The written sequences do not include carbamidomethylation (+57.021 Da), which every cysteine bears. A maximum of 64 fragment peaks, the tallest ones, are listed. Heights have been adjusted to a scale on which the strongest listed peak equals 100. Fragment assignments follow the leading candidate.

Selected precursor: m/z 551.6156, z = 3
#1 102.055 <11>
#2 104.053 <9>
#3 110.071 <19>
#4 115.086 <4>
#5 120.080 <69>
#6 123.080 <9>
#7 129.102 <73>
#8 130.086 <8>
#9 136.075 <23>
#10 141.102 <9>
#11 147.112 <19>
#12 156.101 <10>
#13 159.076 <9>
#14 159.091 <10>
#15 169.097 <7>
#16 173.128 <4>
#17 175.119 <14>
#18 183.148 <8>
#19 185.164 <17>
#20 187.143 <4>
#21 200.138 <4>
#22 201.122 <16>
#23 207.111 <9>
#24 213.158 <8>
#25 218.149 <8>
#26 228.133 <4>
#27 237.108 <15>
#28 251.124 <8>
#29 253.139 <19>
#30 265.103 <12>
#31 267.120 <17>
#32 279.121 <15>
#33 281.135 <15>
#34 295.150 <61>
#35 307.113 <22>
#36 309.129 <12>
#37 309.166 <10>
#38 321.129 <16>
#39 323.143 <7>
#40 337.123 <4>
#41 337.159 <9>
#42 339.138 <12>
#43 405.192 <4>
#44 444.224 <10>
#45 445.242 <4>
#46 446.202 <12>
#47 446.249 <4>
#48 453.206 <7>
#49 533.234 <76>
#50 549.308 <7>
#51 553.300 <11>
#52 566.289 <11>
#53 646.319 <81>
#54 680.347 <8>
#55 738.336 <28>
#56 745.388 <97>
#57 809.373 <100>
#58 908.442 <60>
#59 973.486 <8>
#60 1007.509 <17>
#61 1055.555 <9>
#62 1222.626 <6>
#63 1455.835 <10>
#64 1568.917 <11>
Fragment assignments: 809.37 y7; 405.19 y7++; 908.44 y8; 745.39 b7; 973.49 b9; 1055.56 b10-NH3; 102.06 imm. E; 104.05 imm. M; 120.08 imm. F
Proposed peptide: IGSLM(+15.99)VQVEVDFRSG
Match probability: 55%
Alternative assignments: something else - 45%

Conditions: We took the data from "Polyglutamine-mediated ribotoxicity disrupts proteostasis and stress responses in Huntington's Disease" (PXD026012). Species in the dataset: Homo sapiens and Mus musculus. The sample: method: HCD, Orbitrap MS/MS peak list (MaxQuant). Protease for the digest: trypsin. Where isotope peaks gave a fragment's charge, it was converted to its singly charged m/z.